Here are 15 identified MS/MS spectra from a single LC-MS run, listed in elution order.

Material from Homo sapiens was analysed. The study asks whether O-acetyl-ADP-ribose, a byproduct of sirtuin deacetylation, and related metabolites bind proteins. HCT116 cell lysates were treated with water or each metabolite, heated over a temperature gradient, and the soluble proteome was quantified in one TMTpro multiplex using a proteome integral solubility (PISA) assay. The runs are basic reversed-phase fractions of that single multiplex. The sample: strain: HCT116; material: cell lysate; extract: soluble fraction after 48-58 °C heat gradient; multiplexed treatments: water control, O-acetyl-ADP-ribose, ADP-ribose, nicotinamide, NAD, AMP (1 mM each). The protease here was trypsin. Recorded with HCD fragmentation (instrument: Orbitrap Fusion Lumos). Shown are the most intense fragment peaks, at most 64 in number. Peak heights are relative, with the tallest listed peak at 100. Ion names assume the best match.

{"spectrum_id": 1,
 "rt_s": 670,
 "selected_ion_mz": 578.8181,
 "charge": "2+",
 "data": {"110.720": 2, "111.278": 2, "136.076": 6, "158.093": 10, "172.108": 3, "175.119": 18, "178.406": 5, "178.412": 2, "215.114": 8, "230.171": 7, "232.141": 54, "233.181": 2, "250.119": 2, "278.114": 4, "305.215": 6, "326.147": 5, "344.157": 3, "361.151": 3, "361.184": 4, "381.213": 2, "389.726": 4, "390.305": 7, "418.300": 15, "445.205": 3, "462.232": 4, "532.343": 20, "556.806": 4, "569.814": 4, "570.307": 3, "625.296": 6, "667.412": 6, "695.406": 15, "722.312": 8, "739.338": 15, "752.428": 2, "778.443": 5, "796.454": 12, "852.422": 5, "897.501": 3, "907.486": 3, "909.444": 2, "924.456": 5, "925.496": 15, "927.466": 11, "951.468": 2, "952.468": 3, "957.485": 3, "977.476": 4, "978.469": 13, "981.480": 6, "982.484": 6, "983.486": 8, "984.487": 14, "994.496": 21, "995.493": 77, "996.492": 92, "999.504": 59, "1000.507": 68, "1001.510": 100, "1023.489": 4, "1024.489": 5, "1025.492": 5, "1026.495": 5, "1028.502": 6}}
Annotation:
136.076 Y immonium
158.093 y1-NH3
175.119 y1
215.114 y2-NH3
232.141 y2
305.215 cleaved tag
344.157 y3-NH3
361.184 y3
390.305 a1
418.300 b1
445.205 y4-NH3
462.232 y4
532.343 b2
569.814 prec-H2O²⁺
570.307 prec-NH3²⁺
625.296 y5
667.412 a3
695.406 b3
722.312 y6-NH3
739.338 y6
778.443 b4-H2O
796.454 b4
897.501 a5
907.486 b5-H2O
925.496 b5
Likeliest peptide: (tmtpro)-INYTEGR (0.99)
Mods: a TMTpro tag on the N-terminus; Measured neutral mass: 1155.622 Da

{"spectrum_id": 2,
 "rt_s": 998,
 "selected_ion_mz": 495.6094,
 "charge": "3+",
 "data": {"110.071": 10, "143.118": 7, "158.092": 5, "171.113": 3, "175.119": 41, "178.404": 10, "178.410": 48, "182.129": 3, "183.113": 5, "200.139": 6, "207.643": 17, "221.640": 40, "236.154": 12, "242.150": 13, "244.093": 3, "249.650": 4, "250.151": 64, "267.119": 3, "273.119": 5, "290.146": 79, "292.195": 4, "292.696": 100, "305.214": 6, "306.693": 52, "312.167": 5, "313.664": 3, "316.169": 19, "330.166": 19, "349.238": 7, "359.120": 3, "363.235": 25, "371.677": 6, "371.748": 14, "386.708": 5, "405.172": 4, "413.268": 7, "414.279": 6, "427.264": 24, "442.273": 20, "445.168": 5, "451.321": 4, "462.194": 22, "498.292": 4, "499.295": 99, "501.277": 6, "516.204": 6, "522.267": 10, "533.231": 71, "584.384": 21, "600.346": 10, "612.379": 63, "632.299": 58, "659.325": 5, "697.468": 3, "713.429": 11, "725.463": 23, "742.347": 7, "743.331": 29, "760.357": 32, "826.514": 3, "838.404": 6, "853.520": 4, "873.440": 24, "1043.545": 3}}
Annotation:
110.071 H immonium
143.118 int GI-CO
158.092 y1-NH3
171.113 int GI
175.119 y1
221.640 b1²⁺
242.150 int LQ
244.093 int AGD
250.151 b2²⁺
267.119 y5²⁺
273.119 y2-NH3
290.146 y2
305.214 cleaved tag
306.693 b3²⁺
359.120 int AGDD
363.235 b4²⁺
371.677 y7-H2O²⁺
405.172 y3
414.279 a1
427.264 b5²⁺
442.273 b1
445.168 y4-NH3
462.194 y4
499.295 b2
516.204 y5-NH3
533.231 y5
584.384 a3
612.379 b3
632.299 y6
697.468 a4
725.463 b4
742.347 y7-H2O
743.331 y7-NH3
760.357 y7
853.520 b5
873.440 y8
1043.545 y10
Likeliest peptide: (tmtpro)-HGILQVAGDDR (0.99)
Mods: a TMTpro tag on the N-terminus; Measured neutral mass: 1483.806 Da

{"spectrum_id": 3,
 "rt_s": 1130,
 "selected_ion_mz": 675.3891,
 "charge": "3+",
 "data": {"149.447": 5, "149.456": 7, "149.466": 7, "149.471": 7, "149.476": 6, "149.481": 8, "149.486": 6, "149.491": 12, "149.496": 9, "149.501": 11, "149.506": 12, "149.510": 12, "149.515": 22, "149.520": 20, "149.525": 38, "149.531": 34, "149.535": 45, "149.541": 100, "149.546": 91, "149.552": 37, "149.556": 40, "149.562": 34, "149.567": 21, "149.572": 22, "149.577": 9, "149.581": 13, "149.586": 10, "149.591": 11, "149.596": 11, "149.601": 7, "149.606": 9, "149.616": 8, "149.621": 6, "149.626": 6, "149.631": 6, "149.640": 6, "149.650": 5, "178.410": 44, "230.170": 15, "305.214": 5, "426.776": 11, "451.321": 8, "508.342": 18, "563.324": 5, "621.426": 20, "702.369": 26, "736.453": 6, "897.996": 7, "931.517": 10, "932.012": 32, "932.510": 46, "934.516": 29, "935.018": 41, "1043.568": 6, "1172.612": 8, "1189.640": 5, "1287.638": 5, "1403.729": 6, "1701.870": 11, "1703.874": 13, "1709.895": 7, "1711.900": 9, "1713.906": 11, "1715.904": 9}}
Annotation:
305.214 cleaved tag
426.776 b2²⁺
451.321 y1
508.342 y2
563.324 b5²⁺
621.426 y3
702.369 b7²⁺
736.453 y4
1043.568 y7
1172.612 y8
1287.638 y9
1403.729 b7
Likeliest peptide: (tmtpro)-K(tmtpro)DEGSYDLGK(tmtpro) (0.90)
Mods: a TMTpro tag on the N-terminus, a TMTpro tag on K1 and a TMTpro tag on K10; Measured neutral mass: 2023.145 Da

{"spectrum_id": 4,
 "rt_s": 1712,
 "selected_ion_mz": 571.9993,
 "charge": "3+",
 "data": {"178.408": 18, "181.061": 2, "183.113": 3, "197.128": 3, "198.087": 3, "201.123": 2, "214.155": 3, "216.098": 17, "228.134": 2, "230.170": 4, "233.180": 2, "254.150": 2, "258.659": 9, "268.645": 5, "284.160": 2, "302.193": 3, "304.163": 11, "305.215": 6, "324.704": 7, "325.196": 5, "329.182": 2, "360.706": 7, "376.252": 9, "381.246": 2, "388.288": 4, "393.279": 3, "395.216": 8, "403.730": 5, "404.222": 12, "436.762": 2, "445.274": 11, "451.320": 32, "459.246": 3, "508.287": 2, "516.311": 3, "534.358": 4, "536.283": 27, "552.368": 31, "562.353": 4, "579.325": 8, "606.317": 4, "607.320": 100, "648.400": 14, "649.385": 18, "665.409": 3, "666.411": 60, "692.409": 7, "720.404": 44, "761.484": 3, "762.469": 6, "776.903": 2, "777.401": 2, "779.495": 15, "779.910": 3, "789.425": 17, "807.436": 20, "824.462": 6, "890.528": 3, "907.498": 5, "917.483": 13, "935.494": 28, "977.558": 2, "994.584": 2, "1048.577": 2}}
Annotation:
183.113 int LS-H2O
198.087 int SQ-H2O
201.123 int LS
216.098 int SQ
228.134 int IN
305.215 cleaved tag
324.704 y3-H2O²⁺
325.196 y3-NH3²⁺
329.182 int LSQ
376.252 b1
381.246 y4-H2O²⁺
445.274 y5-H2O²⁺
451.320 y1
508.287 a2
534.358 y2-H2O
536.283 b2
552.368 y2
579.325 a3
607.320 b3
648.400 y3-H2O
649.385 y3-NH3
666.411 y3
692.409 a4
720.404 b4
761.484 y4-H2O
762.469 y4-NH3
779.495 y4
789.425 b5-H2O
807.436 b5
890.528 y5-NH3
907.498 a6
917.483 b6-H2O
935.494 b6
977.558 y6-NH3
994.584 y6
1048.577 b7
Likeliest peptide: (tmtpro)-AC(cam)ALSQINTK(tmtpro) (0.99)
Mods: a TMTpro tag on the N-terminus, carbamidomethylation on C2 and a TMTpro tag on K10; Measured neutral mass: 1712.976 Da

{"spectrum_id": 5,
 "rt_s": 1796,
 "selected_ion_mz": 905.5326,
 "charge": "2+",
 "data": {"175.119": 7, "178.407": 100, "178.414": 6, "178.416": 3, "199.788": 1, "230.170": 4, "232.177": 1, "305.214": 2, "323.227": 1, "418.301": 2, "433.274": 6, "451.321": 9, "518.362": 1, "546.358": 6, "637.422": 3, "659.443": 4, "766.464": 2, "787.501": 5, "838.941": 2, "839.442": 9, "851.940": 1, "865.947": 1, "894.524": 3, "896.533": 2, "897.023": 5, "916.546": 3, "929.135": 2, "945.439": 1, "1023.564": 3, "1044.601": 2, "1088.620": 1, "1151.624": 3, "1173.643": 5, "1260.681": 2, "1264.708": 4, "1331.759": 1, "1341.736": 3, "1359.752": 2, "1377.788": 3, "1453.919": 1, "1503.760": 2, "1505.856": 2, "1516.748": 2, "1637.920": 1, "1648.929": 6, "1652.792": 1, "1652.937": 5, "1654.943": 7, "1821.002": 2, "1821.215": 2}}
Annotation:
305.214 cleaved tag
433.274 b1
451.321 y1
518.362 a2
546.358 b2
637.422 y3
659.443 b3
766.464 y4
787.501 b4
894.524 y5
896.533 prec-H2O²⁺
897.023 prec-NH3²⁺
916.546 b5
1023.564 y6
1044.601 b6
1151.624 y7
1173.643 b7
1260.681 b8
1264.708 y8
1331.759 a9
1341.736 b9-H2O
1359.752 b9
1377.788 y9
Likeliest peptide: (tmtpro)-QLLQEQESVK(tmtpro) (0.99)
Mods: a TMTpro tag on the N-terminus and a TMTpro tag on K10; Measured neutral mass: 1809.051 Da

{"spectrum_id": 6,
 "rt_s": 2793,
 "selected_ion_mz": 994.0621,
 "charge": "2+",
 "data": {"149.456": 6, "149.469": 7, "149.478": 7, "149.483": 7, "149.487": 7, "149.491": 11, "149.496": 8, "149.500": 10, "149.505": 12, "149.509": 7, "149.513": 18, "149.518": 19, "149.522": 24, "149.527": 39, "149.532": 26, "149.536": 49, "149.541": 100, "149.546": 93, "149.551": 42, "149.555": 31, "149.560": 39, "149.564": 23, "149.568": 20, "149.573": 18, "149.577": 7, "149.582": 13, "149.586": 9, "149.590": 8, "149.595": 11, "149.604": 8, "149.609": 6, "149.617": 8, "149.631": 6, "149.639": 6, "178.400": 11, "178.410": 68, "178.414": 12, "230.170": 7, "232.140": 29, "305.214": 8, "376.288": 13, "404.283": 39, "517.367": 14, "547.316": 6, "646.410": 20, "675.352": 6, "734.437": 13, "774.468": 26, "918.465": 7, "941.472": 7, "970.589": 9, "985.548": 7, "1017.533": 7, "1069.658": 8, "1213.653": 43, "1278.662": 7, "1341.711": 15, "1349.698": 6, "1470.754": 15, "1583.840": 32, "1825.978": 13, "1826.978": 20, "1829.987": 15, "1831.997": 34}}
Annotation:
232.140 y2
305.214 cleaved tag
376.288 a1
404.283 b1
517.367 b2
646.410 b3
774.468 b4
918.465 y9
970.589 b6
985.548 prec-NH3²⁺
1017.533 y10
1069.658 b7
1213.653 y12
1341.711 y13
1470.754 y14
1583.840 y15
Likeliest peptide: (tmtpro)-VLEQPVVVQSVGTDGR (0.90)
Mods: a TMTpro tag on the N-terminus; Measured neutral mass: 1986.110 Da

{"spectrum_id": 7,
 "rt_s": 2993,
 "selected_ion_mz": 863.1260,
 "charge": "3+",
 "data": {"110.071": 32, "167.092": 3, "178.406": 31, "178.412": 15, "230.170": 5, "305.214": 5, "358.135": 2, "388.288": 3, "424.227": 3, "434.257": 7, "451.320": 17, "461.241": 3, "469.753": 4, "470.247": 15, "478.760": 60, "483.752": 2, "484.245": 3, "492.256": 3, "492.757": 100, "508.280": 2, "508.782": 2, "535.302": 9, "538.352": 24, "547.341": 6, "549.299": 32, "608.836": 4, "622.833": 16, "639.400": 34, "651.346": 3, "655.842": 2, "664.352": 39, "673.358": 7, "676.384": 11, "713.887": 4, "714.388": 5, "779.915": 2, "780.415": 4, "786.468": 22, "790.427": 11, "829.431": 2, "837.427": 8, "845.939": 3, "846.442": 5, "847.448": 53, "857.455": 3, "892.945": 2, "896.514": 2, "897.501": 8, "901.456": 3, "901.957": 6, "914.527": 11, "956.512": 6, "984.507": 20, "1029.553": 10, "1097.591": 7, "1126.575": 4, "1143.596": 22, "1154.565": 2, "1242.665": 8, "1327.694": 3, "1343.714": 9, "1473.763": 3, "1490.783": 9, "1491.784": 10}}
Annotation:
110.071 H immonium
305.214 cleaved tag
358.135 int NDQ
434.257 b1
451.320 y1
483.752 b6-H2O²⁺
484.245 b6-NH3²⁺
492.757 b6²⁺
538.352 y2
547.341 b2
549.299 b7²⁺
622.833 b8²⁺
639.400 y3
664.352 b9-H2O²⁺
673.358 b9²⁺
676.384 b3
713.887 b10-H2O²⁺
714.388 b10-H2O²⁺ isotope
779.915 b11²⁺
780.415 b11²⁺ isotope
786.468 y4
790.427 b4
829.431 b5-H2O
837.427 b12²⁺
847.448 b5
857.455 prec-NH3³⁺
892.945 b13-NH3²⁺
896.514 y5-H2O
897.501 y5-NH3
901.456 b13²⁺
901.957 b13²⁺ isotope
914.527 y5
956.512 a6
984.507 b6
1029.553 y6
1097.591 b7
1126.575 y7-NH3
1143.596 y7
1242.665 y8
1327.694 b9-H2O
1343.714 y9
1473.763 y10-NH3
1490.783 y10
1491.784 y10 isotope
Likeliest peptide: (tmtpro)-EIENGHIFTVNDQFTSK(tmtpro) (0.99)
Mods: a TMTpro tag on the N-terminus and a TMTpro tag on K17; Measured neutral mass: 2586.356 Da

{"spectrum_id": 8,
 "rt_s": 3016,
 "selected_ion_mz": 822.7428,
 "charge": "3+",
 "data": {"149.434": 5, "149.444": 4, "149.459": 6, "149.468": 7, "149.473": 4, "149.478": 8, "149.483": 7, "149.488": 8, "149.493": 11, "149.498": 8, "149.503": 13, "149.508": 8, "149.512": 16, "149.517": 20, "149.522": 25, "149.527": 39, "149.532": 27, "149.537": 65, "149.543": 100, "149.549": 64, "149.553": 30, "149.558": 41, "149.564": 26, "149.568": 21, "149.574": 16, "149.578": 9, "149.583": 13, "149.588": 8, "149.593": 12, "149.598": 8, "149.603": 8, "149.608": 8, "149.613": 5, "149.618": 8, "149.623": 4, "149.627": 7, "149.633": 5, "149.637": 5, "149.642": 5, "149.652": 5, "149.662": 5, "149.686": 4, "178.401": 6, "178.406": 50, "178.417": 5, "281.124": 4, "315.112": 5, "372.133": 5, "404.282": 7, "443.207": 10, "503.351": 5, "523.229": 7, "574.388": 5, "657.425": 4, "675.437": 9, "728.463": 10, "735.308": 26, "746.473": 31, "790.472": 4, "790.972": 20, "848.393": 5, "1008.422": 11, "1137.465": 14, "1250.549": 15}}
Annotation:
404.282 b1
503.351 b2
523.229 y4
574.388 b3
657.425 b4-H2O
675.437 b4
728.463 b5-H2O
735.308 y6
746.473 b5
848.393 y7
1008.422 y8
1137.465 y9
1250.549 y10
Likeliest peptide: (tmtpro)-VVATAPGC(cam)GVIEC(cam)IPDC(cam)TSR (0.99)
Mods: a TMTpro tag on the N-terminus, carbamidomethylation on C8, carbamidomethylation on C13 and carbamidomethylation on C17; Measured neutral mass: 2465.207 Da

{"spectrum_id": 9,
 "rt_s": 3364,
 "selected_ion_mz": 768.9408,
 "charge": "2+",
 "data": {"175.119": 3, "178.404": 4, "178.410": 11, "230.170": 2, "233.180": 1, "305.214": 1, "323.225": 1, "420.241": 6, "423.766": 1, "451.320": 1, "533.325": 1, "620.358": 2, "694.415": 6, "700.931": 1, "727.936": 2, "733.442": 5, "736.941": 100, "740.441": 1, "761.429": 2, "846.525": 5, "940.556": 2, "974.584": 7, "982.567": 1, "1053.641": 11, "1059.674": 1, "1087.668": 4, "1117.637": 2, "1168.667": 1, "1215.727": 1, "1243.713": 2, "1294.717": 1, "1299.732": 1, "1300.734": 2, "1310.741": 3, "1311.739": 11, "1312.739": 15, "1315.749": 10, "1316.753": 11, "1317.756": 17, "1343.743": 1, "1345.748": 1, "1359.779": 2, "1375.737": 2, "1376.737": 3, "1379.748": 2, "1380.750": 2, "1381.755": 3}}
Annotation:
175.119 y1
305.214 cleaved tag
420.241 b1
533.325 b2
620.358 b3
733.442 b4
736.941 prec-CH4SO²⁺
740.441 y6-CH4SO
846.525 b5
940.556 y8-CH4SO
974.584 b6
1053.641 y9-CH4SO
1059.674 a7
1087.668 b7
1117.637 y9
1215.727 b8
Likeliest peptide: (tmtpro)-DLSLLQIQM(ox)R (0.90)
Mods: a TMTpro tag on the N-terminus and oxidation on M9; Measured neutral mass: 1535.867 Da

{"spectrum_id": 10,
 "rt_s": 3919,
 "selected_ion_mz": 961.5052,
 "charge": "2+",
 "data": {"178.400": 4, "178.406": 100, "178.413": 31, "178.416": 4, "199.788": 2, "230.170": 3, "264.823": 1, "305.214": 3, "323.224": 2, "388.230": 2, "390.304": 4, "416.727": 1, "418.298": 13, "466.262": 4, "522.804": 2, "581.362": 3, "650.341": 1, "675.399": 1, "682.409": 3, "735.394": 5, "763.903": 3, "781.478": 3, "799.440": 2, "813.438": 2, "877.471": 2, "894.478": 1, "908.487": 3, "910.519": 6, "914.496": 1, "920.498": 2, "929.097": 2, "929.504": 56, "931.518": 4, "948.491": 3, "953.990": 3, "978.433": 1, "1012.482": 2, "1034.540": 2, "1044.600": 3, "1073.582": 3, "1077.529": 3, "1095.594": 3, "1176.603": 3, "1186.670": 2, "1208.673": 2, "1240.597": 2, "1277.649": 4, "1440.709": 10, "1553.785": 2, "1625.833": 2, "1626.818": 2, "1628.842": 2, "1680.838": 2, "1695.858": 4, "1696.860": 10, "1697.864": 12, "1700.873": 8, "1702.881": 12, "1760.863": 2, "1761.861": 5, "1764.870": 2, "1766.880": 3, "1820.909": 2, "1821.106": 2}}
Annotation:
305.214 cleaved tag
388.230 y4
390.304 a1
418.298 b1
581.362 b2
682.409 b3
781.478 b4
910.519 b5
929.504 prec-CH4SO²⁺
948.491 y9-CH4SO
1012.482 y9
1073.582 b6
1077.529 y10-CH4SO
1176.603 y11-CH4SO
1186.670 b7
1240.597 y11
1277.649 y12-CH4SO
1440.709 y13-CH4SO
Likeliest peptide: (tmtpro)-LYTVEYLSNM(ox)VGGR (0.90)
Mods: a TMTpro tag on the N-terminus and oxidation on M10; Measured neutral mass: 1920.996 Da

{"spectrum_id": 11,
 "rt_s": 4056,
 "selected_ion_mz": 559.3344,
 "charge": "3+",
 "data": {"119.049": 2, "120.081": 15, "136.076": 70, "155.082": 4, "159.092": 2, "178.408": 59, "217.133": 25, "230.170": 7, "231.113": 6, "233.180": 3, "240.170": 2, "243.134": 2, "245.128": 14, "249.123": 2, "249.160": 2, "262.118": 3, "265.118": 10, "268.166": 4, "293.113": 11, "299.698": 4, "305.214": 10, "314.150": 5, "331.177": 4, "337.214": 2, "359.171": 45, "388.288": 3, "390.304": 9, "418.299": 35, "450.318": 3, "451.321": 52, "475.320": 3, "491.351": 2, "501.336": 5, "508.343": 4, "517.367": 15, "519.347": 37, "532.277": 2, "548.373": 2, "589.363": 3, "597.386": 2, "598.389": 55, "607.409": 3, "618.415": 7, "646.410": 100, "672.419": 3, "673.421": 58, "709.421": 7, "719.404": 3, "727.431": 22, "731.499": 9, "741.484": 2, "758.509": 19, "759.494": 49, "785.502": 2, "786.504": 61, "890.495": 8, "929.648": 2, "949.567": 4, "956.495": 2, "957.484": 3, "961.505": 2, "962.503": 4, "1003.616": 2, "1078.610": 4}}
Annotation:
120.081 F immonium
136.076 Y immonium
155.082 int PG
265.118 int YE-CO
268.166 int PGL
293.113 int YE
299.698 y2²⁺
305.214 cleaved tag
390.304 a1
418.299 b1
451.321 y1
491.351 a2
501.336 b2-H2O
519.347 b2
598.389 y2
673.421 b4
709.421 y3-H2O
727.431 y3
758.509 a5
786.504 b5
890.495 y4
949.567 b6
1078.610 b7
Likeliest peptide: (tmtpro)-LTPGLYEFK(tmtpro) (0.99)
Mods: a TMTpro tag on the N-terminus and a TMTpro tag on K9; Measured neutral mass: 1674.981 Da

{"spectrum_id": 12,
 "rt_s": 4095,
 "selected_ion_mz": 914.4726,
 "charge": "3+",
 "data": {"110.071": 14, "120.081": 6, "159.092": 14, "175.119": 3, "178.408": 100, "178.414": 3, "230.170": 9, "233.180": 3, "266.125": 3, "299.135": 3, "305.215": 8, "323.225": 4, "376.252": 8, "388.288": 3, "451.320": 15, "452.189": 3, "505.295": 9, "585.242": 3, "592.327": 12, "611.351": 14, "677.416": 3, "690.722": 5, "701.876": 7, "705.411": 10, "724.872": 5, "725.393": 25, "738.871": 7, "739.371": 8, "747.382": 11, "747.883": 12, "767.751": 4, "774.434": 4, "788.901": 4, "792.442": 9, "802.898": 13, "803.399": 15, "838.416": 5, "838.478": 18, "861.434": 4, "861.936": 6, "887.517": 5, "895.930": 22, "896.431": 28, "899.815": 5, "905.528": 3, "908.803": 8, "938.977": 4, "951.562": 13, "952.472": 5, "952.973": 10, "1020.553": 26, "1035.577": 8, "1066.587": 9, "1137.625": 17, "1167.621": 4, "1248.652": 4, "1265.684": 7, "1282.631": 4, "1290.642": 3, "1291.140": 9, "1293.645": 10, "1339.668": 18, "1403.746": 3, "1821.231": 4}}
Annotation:
110.071 H immonium
120.081 F immonium
266.125 int HQ
305.215 cleaved tag
376.252 b1
451.320 y1
452.189 int DHQA
505.295 b2
592.327 b3
611.351 y2
677.416 a4
701.876 y9²⁺
705.411 b4
725.393 y3
738.871 b11²⁺
739.371 b11²⁺ isotope
774.434 b5-H2O
792.442 b5
802.898 b12²⁺
803.399 b12²⁺ isotope
838.416 b13²⁺
838.478 y4
861.434 y12²⁺
861.936 y12²⁺ isotope
887.517 b6-H2O
895.930 b14²⁺
896.431 b14²⁺ isotope
905.528 b6
908.803 prec-NH3³⁺
951.562 y5
952.472 b15²⁺
952.973 b15²⁺ isotope
1020.553 b7
1066.587 y6
1137.625 y7
1167.621 b8
1248.652 y8-NH3
1265.684 y8
1339.668 b10
Likeliest peptide: (tmtpro)-AESISLDFGDHQADLLNC(cam)K(tmtpro) (0.99)
Mods: a TMTpro tag on the N-terminus, carbamidomethylation on C18 and a TMTpro tag on K19; Measured neutral mass: 2740.396 Da

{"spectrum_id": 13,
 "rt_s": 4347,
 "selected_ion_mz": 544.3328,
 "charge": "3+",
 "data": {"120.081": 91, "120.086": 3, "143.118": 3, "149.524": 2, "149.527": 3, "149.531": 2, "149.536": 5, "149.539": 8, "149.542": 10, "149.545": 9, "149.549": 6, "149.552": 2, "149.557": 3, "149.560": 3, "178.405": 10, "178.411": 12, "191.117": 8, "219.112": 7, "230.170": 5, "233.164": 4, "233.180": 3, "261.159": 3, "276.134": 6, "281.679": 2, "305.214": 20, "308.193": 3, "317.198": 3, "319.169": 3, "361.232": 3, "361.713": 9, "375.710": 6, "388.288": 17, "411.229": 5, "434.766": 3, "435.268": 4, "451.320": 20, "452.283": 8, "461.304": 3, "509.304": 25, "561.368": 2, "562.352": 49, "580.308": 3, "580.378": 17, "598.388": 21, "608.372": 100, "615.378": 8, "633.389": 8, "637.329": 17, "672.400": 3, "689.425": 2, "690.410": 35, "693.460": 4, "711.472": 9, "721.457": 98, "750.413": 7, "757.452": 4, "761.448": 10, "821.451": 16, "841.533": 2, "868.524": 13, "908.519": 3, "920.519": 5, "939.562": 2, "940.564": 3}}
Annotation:
120.081 F immonium
305.214 cleaved tag
451.320 y1
580.308 b3
580.378 y2-H2O
598.388 y2
637.329 b4
693.460 y3-H2O
711.472 y3
750.413 b5
757.452 b6-CH4SO
821.451 b6
920.519 b7
Likeliest peptide: (tmtpro)-M(ox)GAGIAVLFK(tmtpro) (0.99)
Mods: a TMTpro tag on the N-terminus, oxidation on M1 and a TMTpro tag on K10; Measured neutral mass: 1629.977 Da

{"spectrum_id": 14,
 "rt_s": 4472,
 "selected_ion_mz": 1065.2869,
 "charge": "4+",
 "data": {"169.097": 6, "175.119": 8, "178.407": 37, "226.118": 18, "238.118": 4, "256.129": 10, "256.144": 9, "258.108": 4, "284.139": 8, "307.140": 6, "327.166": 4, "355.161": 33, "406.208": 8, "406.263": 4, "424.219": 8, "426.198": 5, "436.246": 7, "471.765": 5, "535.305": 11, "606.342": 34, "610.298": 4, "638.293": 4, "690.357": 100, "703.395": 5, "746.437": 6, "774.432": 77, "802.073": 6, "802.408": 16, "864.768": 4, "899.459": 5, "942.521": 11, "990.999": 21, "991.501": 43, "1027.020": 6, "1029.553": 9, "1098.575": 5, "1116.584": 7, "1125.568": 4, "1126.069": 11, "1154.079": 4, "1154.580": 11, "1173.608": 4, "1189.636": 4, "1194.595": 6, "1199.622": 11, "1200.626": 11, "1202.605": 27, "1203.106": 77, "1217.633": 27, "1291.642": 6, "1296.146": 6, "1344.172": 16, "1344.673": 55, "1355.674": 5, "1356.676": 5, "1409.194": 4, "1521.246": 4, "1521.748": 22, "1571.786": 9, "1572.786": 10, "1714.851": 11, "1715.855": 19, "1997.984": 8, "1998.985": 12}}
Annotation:
169.097 int AP
175.119 y1
226.118 int PQ
238.118 int PAS-H2O
256.129 int PAS
256.144 int PW-CO
258.108 int QE
284.139 int PW
327.166 int TPQ
355.161 int PQE
406.263 b1
424.219 int PAPAS
535.305 b2
606.342 b3
638.293 int PQEPW
690.357 y6
703.395 b4
746.437 a5
774.432 b5
802.073 y23³⁺
802.408 y23³⁺ isotope
942.521 b7
990.999 y18²⁺
991.501 y18²⁺ isotope
1029.553 b8
1098.575 b9-H2O
1116.584 b9
1125.568 y21²⁺
1126.069 y21²⁺ isotope
1154.079 y22²⁺
1154.580 y22²⁺ isotope
1189.636 a10
1199.622 b10-H2O
1200.626 b10-H2O isotope
1202.605 y23²⁺
1217.633 b10
1344.172 y25²⁺
1355.674 y12
1356.676 y12 isotope
1521.246 y28²⁺
1571.786 b13
1572.786 b13 isotope
Likeliest peptide: (tmtpro)-TEAPAPASSTPQEPWPGPTAPSPTSRPPWAVDPAFAER (0.90)
Mods: a TMTpro tag on the N-terminus; Measured neutral mass: 4257.118 Da

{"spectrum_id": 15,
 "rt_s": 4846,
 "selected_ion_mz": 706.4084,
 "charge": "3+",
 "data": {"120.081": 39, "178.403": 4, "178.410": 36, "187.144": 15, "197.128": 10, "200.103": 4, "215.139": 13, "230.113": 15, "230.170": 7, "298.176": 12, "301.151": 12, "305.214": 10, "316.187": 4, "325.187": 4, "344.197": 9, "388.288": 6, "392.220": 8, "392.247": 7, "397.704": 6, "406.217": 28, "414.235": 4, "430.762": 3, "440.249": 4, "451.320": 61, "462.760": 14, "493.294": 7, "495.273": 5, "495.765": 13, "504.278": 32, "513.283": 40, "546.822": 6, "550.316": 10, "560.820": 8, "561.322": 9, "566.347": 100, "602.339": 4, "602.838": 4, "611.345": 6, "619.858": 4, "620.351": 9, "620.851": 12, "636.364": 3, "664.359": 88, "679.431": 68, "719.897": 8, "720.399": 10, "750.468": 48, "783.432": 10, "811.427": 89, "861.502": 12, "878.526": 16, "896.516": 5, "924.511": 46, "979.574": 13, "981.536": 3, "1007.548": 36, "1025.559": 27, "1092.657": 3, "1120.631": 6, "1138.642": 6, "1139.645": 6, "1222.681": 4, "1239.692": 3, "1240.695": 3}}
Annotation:
120.081 F immonium
187.144 int LT-CO
197.128 int LT-H2O
200.103 int QA
215.139 int LT
230.113 int TQ
298.176 int TLT-H2O
301.151 int TQA
305.214 cleaved tag
316.187 int TLT
392.247 b1
414.235 int LTQA
430.762 y5-H2O²⁺
451.320 y1
493.294 b2
550.316 b3
566.347 y2
636.364 a4
664.359 b4
679.431 y3
750.468 y4
783.432 a5
811.427 b5
861.502 y5-NH3
878.526 y5
896.516 a6
924.511 b6
979.574 y6
1007.548 b7-H2O
1025.559 b7
1092.657 y7
1120.631 b8-H2O
1138.642 b8
1139.645 b8 isotope
1239.692 b9
1240.695 b9 isotope
Likeliest peptide: (tmtpro)-STGNFLTLTQAIDK(tmtpro) (0.99)
Mods: a TMTpro tag on the N-terminus and a TMTpro tag on K14; Measured neutral mass: 2116.203 Da